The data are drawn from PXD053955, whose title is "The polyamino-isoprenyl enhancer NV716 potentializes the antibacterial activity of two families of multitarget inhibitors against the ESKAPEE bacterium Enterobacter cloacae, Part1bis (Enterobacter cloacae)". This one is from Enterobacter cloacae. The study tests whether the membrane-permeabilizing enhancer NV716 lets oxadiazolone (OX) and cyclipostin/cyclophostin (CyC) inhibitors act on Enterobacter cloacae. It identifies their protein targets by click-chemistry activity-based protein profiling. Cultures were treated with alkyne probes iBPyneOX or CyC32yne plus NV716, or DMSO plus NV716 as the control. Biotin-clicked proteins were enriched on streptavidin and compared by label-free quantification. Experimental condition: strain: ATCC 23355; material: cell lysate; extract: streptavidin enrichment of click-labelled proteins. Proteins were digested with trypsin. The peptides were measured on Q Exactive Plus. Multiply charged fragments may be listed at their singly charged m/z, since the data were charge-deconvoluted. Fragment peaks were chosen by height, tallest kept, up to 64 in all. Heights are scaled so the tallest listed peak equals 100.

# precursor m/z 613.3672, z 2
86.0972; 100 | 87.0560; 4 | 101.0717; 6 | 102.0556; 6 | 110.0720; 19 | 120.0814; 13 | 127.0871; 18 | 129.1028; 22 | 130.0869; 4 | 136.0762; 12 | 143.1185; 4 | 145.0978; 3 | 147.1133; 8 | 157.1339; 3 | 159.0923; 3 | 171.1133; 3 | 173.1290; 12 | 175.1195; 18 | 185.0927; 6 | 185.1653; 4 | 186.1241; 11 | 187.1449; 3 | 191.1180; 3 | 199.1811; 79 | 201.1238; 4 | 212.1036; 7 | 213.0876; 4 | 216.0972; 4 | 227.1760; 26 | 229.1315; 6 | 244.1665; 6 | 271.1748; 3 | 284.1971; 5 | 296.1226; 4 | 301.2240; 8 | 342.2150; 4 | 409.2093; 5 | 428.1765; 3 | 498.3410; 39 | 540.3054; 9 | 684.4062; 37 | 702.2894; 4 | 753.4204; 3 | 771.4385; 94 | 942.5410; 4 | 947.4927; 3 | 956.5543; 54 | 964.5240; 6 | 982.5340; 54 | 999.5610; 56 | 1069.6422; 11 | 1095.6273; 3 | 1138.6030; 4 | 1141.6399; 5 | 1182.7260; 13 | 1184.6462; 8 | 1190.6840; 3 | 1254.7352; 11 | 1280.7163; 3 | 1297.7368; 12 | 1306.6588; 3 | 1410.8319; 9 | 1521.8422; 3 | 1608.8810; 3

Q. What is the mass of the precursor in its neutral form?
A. Neutral mass: 1224.720 Da; formula: (m/z − 1.00728) × 2.

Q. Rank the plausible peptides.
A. IIGK(+43.01)SGEPLIR - very likely

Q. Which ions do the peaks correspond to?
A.
- y1, 175.1195
- y4, 498.3410
- y6, 684.4062
- y7, 771.4385
- y8, 942.5410
- y9, 999.5610
- b2, 227.1760
- b3, 284.1971
- y2-NH3, 271.1748
- y7-H2O, 753.4204
- y9-NH3, 982.5340
- y10-NH3, 1095.6273
- a2, 199.1811
- internal IG-CO, 143.1185
- internal IG, 171.1133
- internal GK(+43.01), 229.1315
- internal IGK(+43.01), 342.2150
- immonium L/I, 86.0972
- immonium E, 102.0556

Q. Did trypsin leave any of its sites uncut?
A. Missed cleavages: none.

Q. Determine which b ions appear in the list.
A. b2 and b3.

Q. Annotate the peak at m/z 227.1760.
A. Peak at m/z 227.1760, assigned b2: the first 2 residues (II), charge 1+.

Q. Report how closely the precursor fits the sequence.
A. We calculate m/z 613.3668, so the error is +0.7 ppm.